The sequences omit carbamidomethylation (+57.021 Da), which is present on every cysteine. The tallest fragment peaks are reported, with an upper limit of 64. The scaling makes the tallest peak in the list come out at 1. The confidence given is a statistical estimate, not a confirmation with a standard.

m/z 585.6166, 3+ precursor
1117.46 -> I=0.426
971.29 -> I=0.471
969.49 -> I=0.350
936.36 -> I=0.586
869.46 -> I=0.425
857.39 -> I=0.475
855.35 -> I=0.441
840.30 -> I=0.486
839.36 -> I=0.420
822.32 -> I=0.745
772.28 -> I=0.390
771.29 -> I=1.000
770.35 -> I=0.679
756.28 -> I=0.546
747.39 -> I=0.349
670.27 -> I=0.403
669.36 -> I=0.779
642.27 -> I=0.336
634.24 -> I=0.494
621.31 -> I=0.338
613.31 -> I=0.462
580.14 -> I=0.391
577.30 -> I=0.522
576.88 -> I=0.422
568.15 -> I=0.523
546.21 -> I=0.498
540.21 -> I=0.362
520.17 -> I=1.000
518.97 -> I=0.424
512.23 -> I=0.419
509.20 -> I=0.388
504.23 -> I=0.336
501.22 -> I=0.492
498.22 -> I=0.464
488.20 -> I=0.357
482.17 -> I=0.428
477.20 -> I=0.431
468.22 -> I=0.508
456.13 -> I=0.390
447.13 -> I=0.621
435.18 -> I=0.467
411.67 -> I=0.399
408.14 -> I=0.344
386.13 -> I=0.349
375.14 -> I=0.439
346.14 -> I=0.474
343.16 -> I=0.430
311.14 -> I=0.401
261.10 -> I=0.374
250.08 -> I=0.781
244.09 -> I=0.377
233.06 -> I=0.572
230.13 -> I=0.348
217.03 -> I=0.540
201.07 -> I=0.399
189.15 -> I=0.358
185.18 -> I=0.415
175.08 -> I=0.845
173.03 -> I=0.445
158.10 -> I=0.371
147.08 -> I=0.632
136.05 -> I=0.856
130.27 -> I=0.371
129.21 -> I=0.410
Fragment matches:
y1	147.08
y4	346.14
y7	669.36
y8	770.35
y8^2	386.13
y9	869.46
y10^2	509.20
y11	1117.46
a2	250.08
Imm-Y	136.05
y7+i	670.27
Assignment: NYSSSVTFVTGHEAAGK
Certainty: good, 90%
Modified residues: none; Elemental formula: C76H115N21O27; Calculated monoisotopic mass: 1753.8271 Da; Bond coverage: 7 of 16; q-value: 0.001; Observed mass: 1753.828 Da; Residues whose order the peaks leave open: N1-V6, G11-E13, A14-G16

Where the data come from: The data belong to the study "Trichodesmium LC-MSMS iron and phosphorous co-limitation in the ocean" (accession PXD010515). Species of origin: Trichodesmium erythraeum IMS101. Sample conditions: strain: IMS101. Protease: trypsin. Instrument: Orbitrap Fusion. Fragment m/z values are accurate only to about 0.5.